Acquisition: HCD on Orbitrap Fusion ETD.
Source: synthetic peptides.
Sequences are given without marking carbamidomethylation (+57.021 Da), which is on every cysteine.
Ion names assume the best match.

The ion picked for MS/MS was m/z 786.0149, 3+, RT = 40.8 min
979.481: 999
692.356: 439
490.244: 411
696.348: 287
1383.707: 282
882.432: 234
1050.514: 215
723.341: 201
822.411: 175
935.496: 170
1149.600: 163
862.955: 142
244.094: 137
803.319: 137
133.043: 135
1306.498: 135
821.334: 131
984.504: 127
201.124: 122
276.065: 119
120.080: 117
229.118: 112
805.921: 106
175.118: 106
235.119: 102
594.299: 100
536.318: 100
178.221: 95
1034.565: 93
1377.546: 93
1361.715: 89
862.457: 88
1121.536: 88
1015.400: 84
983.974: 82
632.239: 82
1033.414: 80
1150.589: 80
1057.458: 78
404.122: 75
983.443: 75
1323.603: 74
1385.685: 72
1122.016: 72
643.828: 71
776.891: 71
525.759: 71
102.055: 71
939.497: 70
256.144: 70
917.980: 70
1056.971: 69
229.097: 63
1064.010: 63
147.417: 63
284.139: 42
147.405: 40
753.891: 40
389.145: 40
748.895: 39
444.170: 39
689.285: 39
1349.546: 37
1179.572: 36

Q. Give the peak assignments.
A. [(175.118, "y1"), (536.318, "y4"), (696.348, "y5"), (882.432, "y6"), (979.481, "y7"), (490.244, "y7++"), (1050.514, "y8"), (525.759, "y8++"), (1179.572, "y9"), (1323.603, "y11"), (983.443, "y16++"), (1056.971, "y17++"), (244.094, "b2"), (821.334, "b6"), (1033.414, "b8"), (1306.498, "b11"), (1377.546, "b12"), (689.285, "b12++"), (803.319, "b6-H2O"), (1015.400, "b8-H2O"), (102.055, "a1"), (1349.546, "a12"), (256.144, "int(PW-CO)"), (284.139, "int(PW)"), (444.170, "int(PWC)"), (120.080, "imm. F"), (133.043, "imm. C(cam)"), (1057.458, "y17++ 13C")]

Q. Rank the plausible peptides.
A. ENFCRNPDGSEAPWCFTLR (confident)